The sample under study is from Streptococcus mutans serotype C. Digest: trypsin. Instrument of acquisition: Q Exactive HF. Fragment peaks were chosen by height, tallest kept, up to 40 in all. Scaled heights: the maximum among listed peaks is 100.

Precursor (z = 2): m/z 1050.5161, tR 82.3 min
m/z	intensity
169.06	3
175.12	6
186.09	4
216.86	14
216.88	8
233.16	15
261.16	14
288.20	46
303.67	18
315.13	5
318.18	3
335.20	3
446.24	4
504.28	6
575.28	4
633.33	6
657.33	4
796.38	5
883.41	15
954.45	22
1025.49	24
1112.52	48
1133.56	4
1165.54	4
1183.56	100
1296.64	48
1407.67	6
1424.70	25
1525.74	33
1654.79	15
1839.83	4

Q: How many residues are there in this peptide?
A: The peptide is 19 residues long.

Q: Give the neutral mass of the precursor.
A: Applying (m/z − 1.00728) × 2 yields 2099.018 Da.

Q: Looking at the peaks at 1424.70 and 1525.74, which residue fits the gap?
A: Here the gap is 101.04, a match for threonine (T) with its residue mass of 101.05.

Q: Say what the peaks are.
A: y1 at 175.12, y2 at 288.20, y4 at 504.28, y6 at 796.38, y7 at 883.41, y8 at 954.45, y9 at 1025.49, y10 at 1112.52, y11 at 1183.56, y12 at 1296.64, y13 at 1424.70, y14 at 1525.74, y15 at 1654.79, b2 at 261.16, b3 at 318.18, b4 at 446.24, b5 at 575.28, y11-H2O at 1165.54, y13-NH3 at 1407.67, a2 at 233.16, internal-GQ at 186.09, internal-GQE at 315.13

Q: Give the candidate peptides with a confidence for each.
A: FLGQETQIASAASYETDLR
Probability: 0.99

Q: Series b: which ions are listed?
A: b2, b3, b4 and b5.

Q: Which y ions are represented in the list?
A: y1, y2, y4, y6, y7, y8, y9, y10, y11, y12, y13, y14 and y15.

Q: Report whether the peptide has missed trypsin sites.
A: No missed cleavages.

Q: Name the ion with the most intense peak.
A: The peak at m/z 1183.56 comes from y11, that is, the last 11 residues (ASAASYETDLR), charge 1+.